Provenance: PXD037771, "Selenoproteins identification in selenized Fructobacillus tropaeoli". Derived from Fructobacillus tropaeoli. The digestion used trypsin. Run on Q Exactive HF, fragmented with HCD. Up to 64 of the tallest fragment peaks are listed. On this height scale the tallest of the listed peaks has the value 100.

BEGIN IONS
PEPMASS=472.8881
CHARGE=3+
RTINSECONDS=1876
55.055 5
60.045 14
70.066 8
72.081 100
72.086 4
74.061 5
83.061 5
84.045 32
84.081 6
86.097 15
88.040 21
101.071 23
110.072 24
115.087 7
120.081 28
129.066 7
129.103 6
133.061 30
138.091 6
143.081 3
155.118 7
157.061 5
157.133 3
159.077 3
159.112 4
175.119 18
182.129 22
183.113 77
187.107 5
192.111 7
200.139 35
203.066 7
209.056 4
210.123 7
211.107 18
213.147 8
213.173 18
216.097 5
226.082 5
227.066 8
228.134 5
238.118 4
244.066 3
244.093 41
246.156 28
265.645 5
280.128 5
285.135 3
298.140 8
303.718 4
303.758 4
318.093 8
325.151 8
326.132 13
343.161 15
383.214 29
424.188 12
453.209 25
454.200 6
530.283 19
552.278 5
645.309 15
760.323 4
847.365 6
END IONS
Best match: QVDQVSDDFHAR
Confidence in the match: high
Also possible: -
Elemental formula: C59H89N19O22
Calculated mass: 1415.6430 Da
Mass error: -0.3 ppm
Cleavages seen: 8 of 11
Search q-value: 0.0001
Protein match: tRNA pseudouridine synthase A (truA, A0A3F3H3M4)
Residues: 99-110
Species: Fructobacillus tropaeoli
Observed mass: 1415.642 Da
Residues whose order the peaks leave open: Q1-V2, Q4-V5, S6-D7
Fragment matches:
175.12  y1
246.16  y2
383.21  y3
192.11  y3++
530.28  y4
265.65  y4++
645.31  y5
847.37  y7
424.19  y7++
228.13  b2
343.16  b3
210.12  b2-H2O
211.11  b2-NH3
325.15  b3-H2O
326.13  b3-NH3
453.21  b4-H2O
552.28  b5-H2O
101.07  a1
200.14  a2
159.11  internal-VS-CO
187.11  internal-VS
203.07  internal-SD
216.10  internal-DQ-CO
244.09  internal-DQ
285.14  internal-FH
318.09  internal-SDD
60.05  Imm-S
72.08  Imm-V
84.05  Imm-Q-NH3
88.04  Imm-D
110.07  Imm-H
120.08  Imm-F